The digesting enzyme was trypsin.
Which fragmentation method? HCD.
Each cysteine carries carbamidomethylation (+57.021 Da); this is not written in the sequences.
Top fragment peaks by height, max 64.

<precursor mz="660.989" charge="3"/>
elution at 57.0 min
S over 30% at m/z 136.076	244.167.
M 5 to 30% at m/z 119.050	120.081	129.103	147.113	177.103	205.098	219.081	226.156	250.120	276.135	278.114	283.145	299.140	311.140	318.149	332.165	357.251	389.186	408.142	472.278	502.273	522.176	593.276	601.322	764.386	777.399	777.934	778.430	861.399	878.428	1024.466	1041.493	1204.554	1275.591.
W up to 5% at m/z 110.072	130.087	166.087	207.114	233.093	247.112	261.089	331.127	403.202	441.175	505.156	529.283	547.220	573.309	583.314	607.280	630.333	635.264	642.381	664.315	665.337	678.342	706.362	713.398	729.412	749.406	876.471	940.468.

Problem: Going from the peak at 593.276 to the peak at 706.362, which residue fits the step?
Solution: The peaks are 113.086 apart, matching leucine or isoleucine (L/I) with residue mass 113.084.

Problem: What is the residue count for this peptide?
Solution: Residues: 17.

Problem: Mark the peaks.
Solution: 147.113 y1 +K, 244.167 y2 +P, 357.251 y3 +L, 472.278 y4 +D, 601.322 y5 +E, 764.386 y6 +Y, 878.428 y7 +N, 1041.493 y8 +Y, 1204.554 y9 +Y, 1275.591 y10 +A, 205.098 b2 +GF, 276.135 b3 +A, 593.276 b6 +VM(+15.99)A, 706.362 b7 +L, 777.399 b8 +A, 940.468 b9 +Y, 129.103 y1-H2O, 130.087 y1-NH3, 226.156 y2-H2O, 583.314 y5-H2O, 861.399 y7-NH3, 1024.466 y8-NH3, 529.283 b6-CH4SO, 713.398 b8-CH4SO, 177.103 a2, 749.406 a8, 219.081 internal M(+15.99)A, 247.112 internal VM(+15.99), 250.120 internal YN-CO, 278.114 internal YN, 318.149 internal AVM(+15.99), 332.165 internal M(+15.99)AL, 389.186 internal AVM(+15.99)A, 403.202 internal M(+15.99)ALA, 408.142 internal YED, 441.175 internal YYN, 120.081 immonium F, 136.076 immonium Y

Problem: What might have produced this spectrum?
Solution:
1) GFAVM(+15.99)ALAYYNYEDLPK (99%)

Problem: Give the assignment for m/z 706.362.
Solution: m/z 706.362 is assigned as b7, that is, the first 7 residues (GFAVMAL), charge 1+.